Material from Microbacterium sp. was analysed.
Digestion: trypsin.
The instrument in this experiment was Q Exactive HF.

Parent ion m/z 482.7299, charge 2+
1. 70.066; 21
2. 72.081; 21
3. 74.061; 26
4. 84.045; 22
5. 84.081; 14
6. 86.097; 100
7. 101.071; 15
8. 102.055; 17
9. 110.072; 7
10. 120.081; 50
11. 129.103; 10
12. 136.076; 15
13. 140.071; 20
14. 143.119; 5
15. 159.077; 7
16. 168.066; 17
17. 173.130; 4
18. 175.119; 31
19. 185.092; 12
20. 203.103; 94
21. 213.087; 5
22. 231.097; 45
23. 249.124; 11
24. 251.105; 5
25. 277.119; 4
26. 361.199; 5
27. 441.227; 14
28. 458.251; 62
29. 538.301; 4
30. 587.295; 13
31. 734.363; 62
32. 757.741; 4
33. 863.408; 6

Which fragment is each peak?
175.119 [y(1) +R] | 361.199 [y(2) +W] | 458.251 [y(3) +P] | 587.295 [y(4) +E] | 734.363 [y(5) +F] | 863.408 [y(6) +E] | 231.097 [b(2) +TE] | 441.227 [y(3)-NH3] | 213.087 [b(2)-H2O] | 74.061 [a(1)] | 203.103 [a(2)] | 249.124 [internal EF-CO] | 277.119 [internal EF] | 70.066 [Imm-P] | 84.045 [Imm-E-H2O] | 102.055 [Imm-E] | 120.081 [Imm-F]

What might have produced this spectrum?
TEFEPWR (near certain, 99%)